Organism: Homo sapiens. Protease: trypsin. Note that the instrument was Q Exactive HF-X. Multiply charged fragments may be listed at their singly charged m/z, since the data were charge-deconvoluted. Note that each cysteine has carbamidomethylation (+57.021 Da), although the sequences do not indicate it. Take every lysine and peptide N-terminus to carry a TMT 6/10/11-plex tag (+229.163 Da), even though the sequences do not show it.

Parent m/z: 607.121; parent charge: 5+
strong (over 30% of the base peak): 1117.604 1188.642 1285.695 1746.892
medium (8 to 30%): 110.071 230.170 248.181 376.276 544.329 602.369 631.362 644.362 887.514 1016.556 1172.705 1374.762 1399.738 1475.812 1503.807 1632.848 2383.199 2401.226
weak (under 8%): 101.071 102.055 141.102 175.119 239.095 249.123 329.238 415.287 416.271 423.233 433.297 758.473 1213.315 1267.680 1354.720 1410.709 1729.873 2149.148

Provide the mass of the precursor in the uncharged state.
3030.569 Da, calculated as (m/z − 1.00728) × 5.

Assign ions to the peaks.
376.276	y1 +K
602.369	y3 +PE
758.473	y4 +R
887.514	y5 +E
1016.556	y6 +E
1117.604	y7 +T
1188.642	y8 +A
1285.695	y9 +P
1399.738	y10 +N
2401.226	y17
329.238	b1 +V
416.271	b2 +S
544.329	b3 +Q
631.362	b4 +S
1172.705	b7 +PSK
1374.762	b9 +DS
1503.807	b10 +E
1632.848	b11 +E
1746.892	b12 +N
1267.680	y9-H2O
2383.199	y17-H2O
1729.873	b12-NH3
1475.812	a10
101.071	imm(Q)
102.055	imm(E)
230.170	intact tag

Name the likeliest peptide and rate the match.
VSQSPSKDSEENPATEERPEK, probability 0.99